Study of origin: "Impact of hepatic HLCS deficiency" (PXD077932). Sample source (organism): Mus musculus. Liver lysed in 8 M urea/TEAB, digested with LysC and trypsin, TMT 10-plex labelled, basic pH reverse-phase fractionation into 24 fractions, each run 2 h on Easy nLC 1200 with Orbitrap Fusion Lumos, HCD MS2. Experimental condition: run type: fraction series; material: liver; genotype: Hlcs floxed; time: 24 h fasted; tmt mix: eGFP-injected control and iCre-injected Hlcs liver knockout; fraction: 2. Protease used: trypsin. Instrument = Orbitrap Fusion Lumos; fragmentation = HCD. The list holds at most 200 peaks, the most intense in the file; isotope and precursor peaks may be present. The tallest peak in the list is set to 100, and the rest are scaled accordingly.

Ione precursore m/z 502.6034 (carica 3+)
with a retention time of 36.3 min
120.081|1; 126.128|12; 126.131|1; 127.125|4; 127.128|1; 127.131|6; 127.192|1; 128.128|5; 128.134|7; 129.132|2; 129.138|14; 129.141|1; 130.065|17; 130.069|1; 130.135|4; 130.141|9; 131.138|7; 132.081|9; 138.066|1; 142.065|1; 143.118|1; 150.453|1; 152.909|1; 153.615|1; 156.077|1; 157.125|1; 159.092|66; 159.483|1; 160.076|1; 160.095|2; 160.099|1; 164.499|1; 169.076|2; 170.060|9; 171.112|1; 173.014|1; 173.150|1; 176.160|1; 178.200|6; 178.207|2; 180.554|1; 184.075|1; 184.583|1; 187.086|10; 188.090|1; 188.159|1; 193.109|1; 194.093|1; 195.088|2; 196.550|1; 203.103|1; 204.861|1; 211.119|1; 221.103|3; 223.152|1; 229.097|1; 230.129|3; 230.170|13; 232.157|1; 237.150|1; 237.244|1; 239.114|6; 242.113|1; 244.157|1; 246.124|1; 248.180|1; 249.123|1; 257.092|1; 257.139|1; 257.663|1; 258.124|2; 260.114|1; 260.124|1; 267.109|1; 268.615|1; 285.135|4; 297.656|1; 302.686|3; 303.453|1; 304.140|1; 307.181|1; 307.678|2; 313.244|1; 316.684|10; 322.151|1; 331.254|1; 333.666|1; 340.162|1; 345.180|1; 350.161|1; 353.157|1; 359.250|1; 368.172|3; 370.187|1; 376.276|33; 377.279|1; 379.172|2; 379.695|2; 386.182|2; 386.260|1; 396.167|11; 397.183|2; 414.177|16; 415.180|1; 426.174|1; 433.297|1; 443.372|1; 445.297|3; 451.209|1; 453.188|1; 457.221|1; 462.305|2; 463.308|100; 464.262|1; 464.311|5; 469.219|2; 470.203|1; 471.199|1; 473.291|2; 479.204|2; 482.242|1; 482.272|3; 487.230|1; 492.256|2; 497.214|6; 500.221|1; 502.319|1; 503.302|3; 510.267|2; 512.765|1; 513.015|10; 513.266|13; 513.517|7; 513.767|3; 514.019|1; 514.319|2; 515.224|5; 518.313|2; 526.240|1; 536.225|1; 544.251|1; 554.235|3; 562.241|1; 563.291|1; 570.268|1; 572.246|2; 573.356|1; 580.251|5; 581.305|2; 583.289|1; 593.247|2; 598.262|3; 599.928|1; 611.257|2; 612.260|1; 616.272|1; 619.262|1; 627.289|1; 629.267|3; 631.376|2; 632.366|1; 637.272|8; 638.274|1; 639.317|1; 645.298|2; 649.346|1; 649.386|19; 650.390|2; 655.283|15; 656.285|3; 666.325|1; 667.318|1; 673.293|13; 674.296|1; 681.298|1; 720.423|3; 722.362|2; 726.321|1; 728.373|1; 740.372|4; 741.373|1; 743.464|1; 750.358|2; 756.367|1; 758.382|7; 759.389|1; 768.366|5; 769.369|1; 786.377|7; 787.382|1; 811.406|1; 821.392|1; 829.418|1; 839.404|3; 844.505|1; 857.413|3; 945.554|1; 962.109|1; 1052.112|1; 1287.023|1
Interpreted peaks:
463.31 y2
159.09 imm W
376.28 y1
649.39 y3
414.18 b3
655.28 b6-H2O
129.14 tag reporter
673.29 b6
230.17 intact tag
126.13 tag reporter
396.17 b3-H2O
316.68 y3-NH3 2+
130.14 tag reporter
128.13 tag reporter
786.38 b7
758.38 a7
131.14 tag reporter
239.11 int HT
497.21 b4-H2O
127.13 tag reporter
515.22 b4
768.37 b7-H2O
464.31 y2 iso1
128.13 tag reporter
285.14 int FH
130.14 tag reporter
127.13 tag reporter
230.13 int AW-CO
720.42 y4
857.41 b8
598.26 b5-H2O
445.30 y2-H2O
839.40 b8-H2O
221.10 int HT-H2O
656.29 b6-H2O iso1
129.13 tag reporter
386.18 a3
160.10 imm W iso1
397.18 int HTTG
650.39 y3 iso1
631.38 y3-H2O
258.12 int AW
645.30 a6
377.28 y1 iso1
829.42 a8
120.08 imm F
249.12 a2
616.27 b5
232.16 y2 2+
242.11 int TTG-H2O
223.15 y2-H2O 2+
359.25 y1-NH3
143.12 int GL-CO
211.12 int HT-CO
257.14 int FH-CO
769.37 b7-H2O iso1
759.39 a7 iso1
787.38 b7 iso1
674.30 b6 iso1
487.23 a4
340.16 int HTT
322.15 int HTT-H2O
260.12 int TTG
632.37 y3-NH3
171.11 int GL
129.14 tag reporter
203.10 int TT
415.18 b3 iso1
126.13 tag reporter
127.13 tag reporter
Putative IDs:
1) EFHTTGLAWSK(tmt), 0.99
Modifications: a TMT 6/10/11-plex tag on K11 | Chemical formula: C67[13C]4H105N16[15N]O19 | Matched intensity: 68% | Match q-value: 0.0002 | Taxon: Mus musculus | Residues whose order the peaks leave open: E1-H3